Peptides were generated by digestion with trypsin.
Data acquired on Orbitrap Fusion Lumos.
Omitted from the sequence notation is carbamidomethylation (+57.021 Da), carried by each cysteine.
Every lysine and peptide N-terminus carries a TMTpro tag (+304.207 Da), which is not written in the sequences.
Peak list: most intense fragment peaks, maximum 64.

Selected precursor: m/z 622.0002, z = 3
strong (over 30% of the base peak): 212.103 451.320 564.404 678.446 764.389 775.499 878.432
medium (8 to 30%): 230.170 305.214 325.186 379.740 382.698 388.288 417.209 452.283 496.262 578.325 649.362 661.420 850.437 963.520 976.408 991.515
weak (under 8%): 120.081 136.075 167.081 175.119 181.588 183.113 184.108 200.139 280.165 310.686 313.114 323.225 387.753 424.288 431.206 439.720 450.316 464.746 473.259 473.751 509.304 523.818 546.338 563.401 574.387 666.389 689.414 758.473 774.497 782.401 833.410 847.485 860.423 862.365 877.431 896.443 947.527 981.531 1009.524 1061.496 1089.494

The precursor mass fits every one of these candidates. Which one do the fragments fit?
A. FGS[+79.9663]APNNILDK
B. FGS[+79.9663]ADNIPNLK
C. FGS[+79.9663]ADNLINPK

The answer is FGS[+79.9663]ADNIPNLK, option B.

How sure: firm, 99%
Assigned peaks:
ion	m/z
y4	775.499
b6-H3PO4	878.432
y1	451.320
y2	564.404
y3	678.446
internal PN	212.103
b5-H3PO4	764.389
b6	976.408
b1	452.283
internal NIP	325.186
b4-H3PO4	649.362
b7-H3PO4	991.515
y4-NH3++	379.740
tag ion	305.214
y3-NH3	661.420
b3-H3PO4	578.325
b5	862.365
internal PN-CO	184.108
b2	509.304
y4-NH3	758.473
imm(F)	120.081
a7	1061.496
a1	424.288
b7	1089.494